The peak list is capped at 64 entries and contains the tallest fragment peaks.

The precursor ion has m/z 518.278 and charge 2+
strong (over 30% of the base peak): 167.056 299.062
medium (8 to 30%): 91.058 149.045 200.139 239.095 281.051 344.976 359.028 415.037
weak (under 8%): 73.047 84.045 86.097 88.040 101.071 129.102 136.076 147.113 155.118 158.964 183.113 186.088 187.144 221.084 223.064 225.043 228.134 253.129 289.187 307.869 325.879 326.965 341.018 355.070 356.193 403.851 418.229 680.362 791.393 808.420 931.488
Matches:
1. NLQYVEAAK: fairly high
Mods: none
Molecular formula: C46H74N12O15
Calculated monoisotopic mass: 1034.5397 Da
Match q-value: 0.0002
Protein match: Peptide/opine/nickel ABC uptake transporter, permease protein (dppC, A0A060HKX8)
Position in protein: 367-375
Species: Nitrososphaera viennensis
Neutral mass: 1034.541 Da
Order taken from the database: N1-L2, Y4-V5
Fragment annotation: a2+ 200.139, L/I immonium 86.097, y6+ 680.362, y7+ 808.420, y7-NH3+ 791.393, Q immonium 101.071, b2+ 228.134, y1-H2O+ 129.102, y4+ 418.229, y3+ 289.187, y1+ 147.113, b3+ 356.193, Y immonium 136.076, E-H2O immonium 84.045

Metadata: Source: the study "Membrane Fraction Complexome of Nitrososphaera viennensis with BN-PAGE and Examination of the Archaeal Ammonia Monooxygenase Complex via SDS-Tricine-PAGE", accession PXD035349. Species: Nitrososphaera viennensis EN76. Sample details: strain: EN76; material: membrane fraction; medium: freshwater medium with ammonium chloride and pyruvate; setting: continuous bioreactor culture; extract: n-dodecyl-beta-D-maltoside solubilised membrane proteins, gel bands. Protein digestion was performed with trypsin. Data were collected on Q Exactive HF. Processing: isotope clusters collapsed and converted to charge 1; other peaks left as measured.